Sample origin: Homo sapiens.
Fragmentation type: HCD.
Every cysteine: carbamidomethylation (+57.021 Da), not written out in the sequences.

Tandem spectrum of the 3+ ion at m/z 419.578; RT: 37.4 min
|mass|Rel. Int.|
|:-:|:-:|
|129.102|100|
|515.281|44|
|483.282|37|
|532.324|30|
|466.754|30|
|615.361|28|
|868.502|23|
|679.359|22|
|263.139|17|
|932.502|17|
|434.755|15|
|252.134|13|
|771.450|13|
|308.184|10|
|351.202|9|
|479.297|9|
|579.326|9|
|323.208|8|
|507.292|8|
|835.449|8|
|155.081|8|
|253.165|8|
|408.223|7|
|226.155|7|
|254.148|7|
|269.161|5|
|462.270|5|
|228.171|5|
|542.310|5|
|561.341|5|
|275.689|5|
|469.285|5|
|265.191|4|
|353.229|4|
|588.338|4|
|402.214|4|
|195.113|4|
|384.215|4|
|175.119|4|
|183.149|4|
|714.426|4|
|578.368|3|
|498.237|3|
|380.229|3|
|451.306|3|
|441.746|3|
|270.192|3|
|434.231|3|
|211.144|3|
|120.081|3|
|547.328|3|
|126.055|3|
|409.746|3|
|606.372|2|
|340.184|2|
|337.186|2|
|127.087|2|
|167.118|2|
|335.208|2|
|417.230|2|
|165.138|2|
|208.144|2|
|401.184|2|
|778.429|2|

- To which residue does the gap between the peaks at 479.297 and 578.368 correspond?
  Delta = 99.071; match: valine (V) (residue mass 99.068).

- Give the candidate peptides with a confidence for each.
  VKPPGVM(ox)IRPF - high

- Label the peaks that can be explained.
  * 515.281 = y9(2+)
* 483.282 = y9-CH4SO(2+)
* 532.324 = y4
* 466.754 = y8(2+)
* 615.361 = y5-CH4SO
* 868.502 = y8-CH4SO
* 679.359 = y5
* 263.139 = y2
* 932.502 = y8
* 434.755 = y8-CH4SO(2+)
* 252.134 = int PPG
* 771.450 = y7-CH4SO
* 308.184 = y5-CH4SO(2+)
* 351.202 = int PPGV
* 479.297 = b5
* 579.326 = y10(2+)
* 323.208 = int KPP
* 835.449 = y7
* 254.148 = int PGV
* 462.270 = b5-NH3
* 228.171 = b2
* 561.341 = b6-NH3
* 402.214 = y3-NH3
* 714.426 = y6-CH4SO
* 578.368 = b6
* 498.237 = int PPGVM(ox)
* 380.229 = int KPPG
* 451.306 = a5
* 211.144 = b2-NH3
* 120.081 = immonium F
* 547.328 = y10-CH4SO(2+)
* 340.184 = y5(2+)
* 417.230 = int M(ox)IR
* 401.184 = int PGVM(ox)
* 778.429 = y6

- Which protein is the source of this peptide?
  Protein ATP1B4 (ATP1B4, Q9UN42), residues 149 to 159.